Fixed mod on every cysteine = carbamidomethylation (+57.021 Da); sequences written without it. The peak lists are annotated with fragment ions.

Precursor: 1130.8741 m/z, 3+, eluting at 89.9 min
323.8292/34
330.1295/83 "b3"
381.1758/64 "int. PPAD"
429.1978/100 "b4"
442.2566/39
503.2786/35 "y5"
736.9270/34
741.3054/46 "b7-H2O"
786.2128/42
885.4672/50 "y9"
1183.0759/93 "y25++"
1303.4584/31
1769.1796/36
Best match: [Acetyl]-SAEVENSAPVPPADPSVASPTTASNSPPTSPATSK
Confidence: tentative, 60%

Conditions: Taxonomy: Sparus aurata. Digest: trypsin. The instrument in this experiment was Q Exactive.